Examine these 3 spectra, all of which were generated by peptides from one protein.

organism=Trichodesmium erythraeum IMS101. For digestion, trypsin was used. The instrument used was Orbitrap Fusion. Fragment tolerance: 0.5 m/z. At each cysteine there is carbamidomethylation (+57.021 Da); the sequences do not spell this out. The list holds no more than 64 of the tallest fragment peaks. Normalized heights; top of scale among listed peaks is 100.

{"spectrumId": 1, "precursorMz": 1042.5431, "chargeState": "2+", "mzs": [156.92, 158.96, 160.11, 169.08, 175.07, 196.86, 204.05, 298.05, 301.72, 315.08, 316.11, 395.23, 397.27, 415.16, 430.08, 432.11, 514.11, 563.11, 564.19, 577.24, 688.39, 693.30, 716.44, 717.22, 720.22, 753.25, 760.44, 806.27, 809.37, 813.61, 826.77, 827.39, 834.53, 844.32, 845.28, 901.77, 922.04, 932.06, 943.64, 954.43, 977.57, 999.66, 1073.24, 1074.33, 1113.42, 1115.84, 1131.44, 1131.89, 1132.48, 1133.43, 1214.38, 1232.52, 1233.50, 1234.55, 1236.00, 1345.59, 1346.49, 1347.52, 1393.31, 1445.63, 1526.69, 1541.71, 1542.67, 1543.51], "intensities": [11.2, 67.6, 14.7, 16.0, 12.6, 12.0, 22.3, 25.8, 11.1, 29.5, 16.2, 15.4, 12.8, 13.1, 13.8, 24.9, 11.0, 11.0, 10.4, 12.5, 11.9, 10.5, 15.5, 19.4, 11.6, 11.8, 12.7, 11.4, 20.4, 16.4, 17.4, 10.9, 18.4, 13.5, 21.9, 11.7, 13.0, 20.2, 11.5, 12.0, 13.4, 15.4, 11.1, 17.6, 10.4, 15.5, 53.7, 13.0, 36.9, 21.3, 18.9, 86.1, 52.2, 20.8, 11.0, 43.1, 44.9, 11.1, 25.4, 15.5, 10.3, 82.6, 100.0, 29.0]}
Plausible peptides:
1. LDWQPVLTSTVQNEQAVR: 0.99
Peak identities: [(156.92, "y1-H2O"), (158.96, "imm W"), (175.07, "y1"), (397.27, "b3-H2O"), (415.16, "b3"), (716.44, "y6"), (827.39, "y7-NH3"), (834.53, "b7-H2O"), (844.32, "y7"), (943.64, "y8"), (1113.42, "y10-H2O or a10"), (1131.44, "y10"), (1232.52, "y11"), (1233.50, "y11 iso1"), (1345.59, "y12"), (1346.49, "y12 iso1"), (1541.71, "y14")]

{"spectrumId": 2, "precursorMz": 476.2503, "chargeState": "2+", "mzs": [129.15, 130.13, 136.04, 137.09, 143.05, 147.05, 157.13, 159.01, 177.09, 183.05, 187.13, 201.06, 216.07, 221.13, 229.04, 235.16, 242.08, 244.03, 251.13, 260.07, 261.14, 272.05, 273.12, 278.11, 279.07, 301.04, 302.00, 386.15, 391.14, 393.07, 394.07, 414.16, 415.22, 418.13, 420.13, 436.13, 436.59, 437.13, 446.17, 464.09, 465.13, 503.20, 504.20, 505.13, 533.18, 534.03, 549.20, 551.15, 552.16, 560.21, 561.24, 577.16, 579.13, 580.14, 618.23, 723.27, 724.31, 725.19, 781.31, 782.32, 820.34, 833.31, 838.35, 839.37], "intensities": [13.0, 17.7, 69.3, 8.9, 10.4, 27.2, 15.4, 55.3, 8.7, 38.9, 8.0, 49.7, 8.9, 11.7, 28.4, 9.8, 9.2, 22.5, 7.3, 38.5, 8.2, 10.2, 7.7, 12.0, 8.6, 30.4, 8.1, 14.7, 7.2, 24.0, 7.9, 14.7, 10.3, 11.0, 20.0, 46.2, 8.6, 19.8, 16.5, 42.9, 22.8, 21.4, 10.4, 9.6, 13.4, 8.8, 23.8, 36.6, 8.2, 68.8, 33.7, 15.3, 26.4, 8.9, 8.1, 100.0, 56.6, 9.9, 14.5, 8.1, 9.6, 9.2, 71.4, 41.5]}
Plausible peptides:
1. LDYGGWIK: 0.99
Peak identities: [(136.04, "imm Y"), (147.05, "y1"), (159.01, "imm W"), (201.06, "a2"), (229.04, "b2"), (242.08, "y2-H2O"), (260.07, "y2"), (446.17, "y3"), (503.20, "y4"), (560.21, "y5"), (561.24, "y5 iso1"), (723.27, "y6"), (724.31, "y6 iso1"), (820.34, "y7-H2O"), (838.35, "y7"), (839.37, "y7 iso1")]

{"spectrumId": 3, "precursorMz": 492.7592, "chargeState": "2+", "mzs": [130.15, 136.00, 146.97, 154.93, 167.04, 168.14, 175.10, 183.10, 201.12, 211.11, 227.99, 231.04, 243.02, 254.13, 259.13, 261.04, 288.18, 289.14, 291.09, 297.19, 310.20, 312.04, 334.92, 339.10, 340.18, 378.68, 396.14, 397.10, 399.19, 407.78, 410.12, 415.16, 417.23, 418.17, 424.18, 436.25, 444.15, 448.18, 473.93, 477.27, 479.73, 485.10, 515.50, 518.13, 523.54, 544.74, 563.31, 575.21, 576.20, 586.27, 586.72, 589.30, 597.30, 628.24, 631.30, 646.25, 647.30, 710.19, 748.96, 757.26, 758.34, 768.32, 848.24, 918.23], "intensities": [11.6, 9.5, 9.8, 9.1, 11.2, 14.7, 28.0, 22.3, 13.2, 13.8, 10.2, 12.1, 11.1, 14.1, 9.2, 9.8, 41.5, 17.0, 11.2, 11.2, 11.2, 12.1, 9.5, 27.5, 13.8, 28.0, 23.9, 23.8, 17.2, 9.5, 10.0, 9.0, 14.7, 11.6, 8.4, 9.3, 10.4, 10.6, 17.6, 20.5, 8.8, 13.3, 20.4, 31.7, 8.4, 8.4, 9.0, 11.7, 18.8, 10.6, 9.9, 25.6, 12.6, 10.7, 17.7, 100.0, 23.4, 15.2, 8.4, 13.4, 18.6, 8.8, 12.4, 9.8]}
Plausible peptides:
1. (pyro)-QVQGATEIR: 0.99
Peak identities: [(175.10, "y1"), (183.10, "a2"), (211.11, "b2"), (288.18, "y2"), (339.10, "b3"), (396.14, "b4"), (399.19, "y3-H2O"), (417.23, "y3"), (518.13, "y4"), (589.30, "y5"), (646.25, "y6"), (647.30, "y6 iso1")]

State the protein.
Cell wall hydrolase/autolysin (Tery_4034, Q10XH3).

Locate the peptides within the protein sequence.
LDYGGWIK (310-317), QVQGATEIR (341-349), LDWQPVLTSTVQNEQAVR (392-409).

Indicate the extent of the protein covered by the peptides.
6% (35 of 636 residues).